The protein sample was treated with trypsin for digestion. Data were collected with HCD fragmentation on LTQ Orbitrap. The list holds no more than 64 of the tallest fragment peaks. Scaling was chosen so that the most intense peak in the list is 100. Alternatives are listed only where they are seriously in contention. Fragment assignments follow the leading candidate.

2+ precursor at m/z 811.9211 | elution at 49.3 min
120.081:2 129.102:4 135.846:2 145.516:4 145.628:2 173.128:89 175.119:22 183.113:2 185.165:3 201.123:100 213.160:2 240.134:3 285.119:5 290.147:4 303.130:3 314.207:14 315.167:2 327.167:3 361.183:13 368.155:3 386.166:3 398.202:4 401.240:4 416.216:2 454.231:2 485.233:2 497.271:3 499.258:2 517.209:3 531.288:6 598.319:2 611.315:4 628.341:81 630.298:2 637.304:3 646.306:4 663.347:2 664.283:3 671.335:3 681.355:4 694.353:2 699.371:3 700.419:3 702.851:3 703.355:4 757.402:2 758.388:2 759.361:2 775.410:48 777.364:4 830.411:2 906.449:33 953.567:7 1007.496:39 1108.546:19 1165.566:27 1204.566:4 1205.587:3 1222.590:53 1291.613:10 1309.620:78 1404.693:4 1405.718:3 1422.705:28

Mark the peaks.
y1 175.119, y2 290.147, y3 361.183, y5 531.288, y6 628.341, y7 775.410, y8 906.449, y9 1007.496, y10 1108.546, y11 1165.566, y12 1222.590, y13 1309.620, y14 1422.705, b2 201.123, b3 314.207, b4 401.240, y6-NH3 611.315, y7-H2O 757.402, y7-NH3 758.388, y13-H2O 1291.613, y13-H2O++ 646.306, y14-H2O 1404.693, y14-H2O++ 702.851, b2-H2O 183.113, b6-H2O 497.271, b7-H2O 598.319, b8-H2O 699.371, b9-H2O 830.411, a2 173.128, VL-CO internal 185.165, VL internal 213.160, SGGT internal 303.130, LSGG internal 315.167, PGIAD internal 454.231, imm F 120.081, y14-H2O++ 13C 703.355

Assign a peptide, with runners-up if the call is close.
TVLSGGTTMFPGIADR
Match confidence: 99%

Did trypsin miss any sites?
No site was missed.

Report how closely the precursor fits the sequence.
Using the theoretical m/z of 811.9140, one obtains an error of +8.8 ppm.

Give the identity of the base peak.
The peak at m/z 201.123 is assigned to b2, which represents the first 2 residues (TV), charge 1+.

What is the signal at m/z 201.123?
The peak at m/z 201.123 is assigned to b2, which represents the first 2 residues (TV), charge 1+.